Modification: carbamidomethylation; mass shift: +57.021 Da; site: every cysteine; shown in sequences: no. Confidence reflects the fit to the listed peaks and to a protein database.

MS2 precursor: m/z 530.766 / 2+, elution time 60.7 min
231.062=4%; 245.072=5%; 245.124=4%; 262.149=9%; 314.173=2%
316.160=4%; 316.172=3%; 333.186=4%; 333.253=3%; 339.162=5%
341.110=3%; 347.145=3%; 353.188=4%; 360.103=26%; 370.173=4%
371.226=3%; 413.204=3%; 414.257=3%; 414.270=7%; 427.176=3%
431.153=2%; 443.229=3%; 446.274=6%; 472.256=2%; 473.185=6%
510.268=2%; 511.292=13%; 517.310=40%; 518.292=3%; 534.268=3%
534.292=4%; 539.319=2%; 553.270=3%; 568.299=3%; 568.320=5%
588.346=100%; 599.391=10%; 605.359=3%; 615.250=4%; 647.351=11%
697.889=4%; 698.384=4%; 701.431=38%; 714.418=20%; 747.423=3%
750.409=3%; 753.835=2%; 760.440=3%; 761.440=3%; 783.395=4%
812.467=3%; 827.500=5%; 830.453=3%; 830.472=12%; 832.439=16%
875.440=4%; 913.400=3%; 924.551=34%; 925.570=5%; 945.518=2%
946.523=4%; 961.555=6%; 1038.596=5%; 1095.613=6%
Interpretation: DDELAALASR
Chance of being right: 0.99
Next best: none
Modifications: none | Chemical formula: C43H73N13O18 | Theoretical neutral mass: 1059.5197 Da | Bonds covered: 8 of 9 | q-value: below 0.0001 | Taxon: Schizosaccharomyces pombe | Neutral mass: 1059.517 Da
Fragment ions: 231.062 = b(2), 245.124 = y(2)-NH3, 262.149 = y(2), 314.173 = int. ELA, 316.160 = y(3)-NH3, 333.186 = y(3), 360.103 = b(3), 446.274 = y(4), 473.185 = b(4), 517.310 = y(5), 588.346 = y(6), 615.250 = b(6), 701.431 = y(7), 812.467 = y(8)-H2O, 830.472 = y(8), 945.518 = y(9)

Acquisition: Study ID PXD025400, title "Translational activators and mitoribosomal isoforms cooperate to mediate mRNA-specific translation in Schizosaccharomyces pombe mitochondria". The sample was sourced from Schizosaccharomyces pombe 927. Conditions of this sample: material: mitochondria; extract: anti-cMyc immunoprecipitate. The enzyme used for digestion was trypsin. Run on timsTOF Pro.